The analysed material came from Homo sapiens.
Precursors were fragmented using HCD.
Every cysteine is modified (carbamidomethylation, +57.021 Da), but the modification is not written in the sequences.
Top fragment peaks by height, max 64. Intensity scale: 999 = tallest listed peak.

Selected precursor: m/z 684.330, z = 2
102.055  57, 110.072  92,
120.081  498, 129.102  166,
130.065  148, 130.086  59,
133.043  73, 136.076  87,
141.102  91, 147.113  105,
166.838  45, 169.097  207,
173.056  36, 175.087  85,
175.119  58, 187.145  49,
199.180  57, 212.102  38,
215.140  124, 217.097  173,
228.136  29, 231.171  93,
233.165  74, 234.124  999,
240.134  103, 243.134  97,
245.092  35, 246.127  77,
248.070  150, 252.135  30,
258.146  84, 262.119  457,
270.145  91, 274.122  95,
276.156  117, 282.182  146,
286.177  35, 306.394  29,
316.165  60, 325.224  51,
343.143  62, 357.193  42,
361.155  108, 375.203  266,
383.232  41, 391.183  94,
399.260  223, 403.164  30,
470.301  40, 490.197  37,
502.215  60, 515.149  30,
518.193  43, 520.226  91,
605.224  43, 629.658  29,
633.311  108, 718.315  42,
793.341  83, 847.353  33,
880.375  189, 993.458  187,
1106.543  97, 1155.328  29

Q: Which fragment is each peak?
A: [(102.055, "immonium E"), (120.081, "immonium F"), (129.102, "y(1)-H2O"), (130.086, "y(1)-NH3"), (133.043, "immonium C(cam)"), (147.113, "y(1)"), (215.140, "internal LE-CO"), (234.124, "a(2)"), (243.134, "internal LE"), (245.092, "b(2)-NH3"), (246.127, "internal CL-CO"), (248.070, "internal SC"), (258.146, "y(2)-H2O"), (262.119, "b(2)"), (274.122, "internal CL"), (276.156, "y(2)"), (343.143, "internal LSC-H2O"), (357.193, "b(3)-H2O"), (361.155, "internal LSC"), (375.203, "b(3)"), (391.183, "y(3)"), (403.164, "internal CLE"), (490.197, "internal SCLE"), (502.215, "y(4)-H2O"), (518.193, "internal CLED"), (520.226, "y(4)"), (633.311, "y(5)"), (793.341, "y(6)"), (880.375, "y(7)"), (993.458, "y(8)"), (1106.543, "y(9)")]

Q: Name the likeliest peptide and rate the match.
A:
1) NFILSCLEDEK 0.99

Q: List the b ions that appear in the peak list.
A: b2 and b3.

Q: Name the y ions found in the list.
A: y1, y2, y3, y4, y5, y6, y7, y8 and y9.

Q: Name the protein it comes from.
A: Integrin-linked kinase-associated serine/threonine phosphatase 2C (ILKAP, Q9H0C8), residues 339 to 349.